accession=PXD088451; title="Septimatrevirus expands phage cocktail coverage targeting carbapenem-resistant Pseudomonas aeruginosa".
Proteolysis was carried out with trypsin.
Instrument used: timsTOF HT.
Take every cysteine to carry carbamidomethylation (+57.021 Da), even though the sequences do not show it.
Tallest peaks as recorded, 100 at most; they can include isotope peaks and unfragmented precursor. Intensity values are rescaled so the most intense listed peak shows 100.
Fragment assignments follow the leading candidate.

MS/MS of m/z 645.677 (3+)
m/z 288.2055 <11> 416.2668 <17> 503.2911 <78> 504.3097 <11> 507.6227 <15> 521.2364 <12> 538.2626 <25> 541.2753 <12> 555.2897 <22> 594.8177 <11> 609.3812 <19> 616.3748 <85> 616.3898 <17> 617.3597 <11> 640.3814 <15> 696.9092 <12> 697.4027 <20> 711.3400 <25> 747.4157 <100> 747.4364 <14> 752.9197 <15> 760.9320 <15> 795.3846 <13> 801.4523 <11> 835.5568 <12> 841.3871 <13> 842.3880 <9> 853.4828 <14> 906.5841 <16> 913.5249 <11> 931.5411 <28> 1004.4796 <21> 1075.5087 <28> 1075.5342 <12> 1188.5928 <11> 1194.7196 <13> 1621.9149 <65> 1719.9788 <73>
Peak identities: y4+ = 416.2668, y5+ = 503.2911, y6+ = 616.3748, y7+ = 747.4157, y9+ = 931.5411, b6+ = 555.2897, b10+ = 1004.4796, b11+ = 1075.5087, b12+ = 1188.5928, y9-H2O+ = 913.5249, y11-H2O++ = 594.8177, b6-NH3+ = 538.2626, b8-H2O+ = 711.3400
Peptide matches: {"GQAGQLSSFQALMLSLAGR": "fairly high, 90%"}
Mods: none | Molecular formula: C83H139N25O26S | Bonds covered: 7 of 18 | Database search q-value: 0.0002 | Measured neutral mass: 1934.009 Da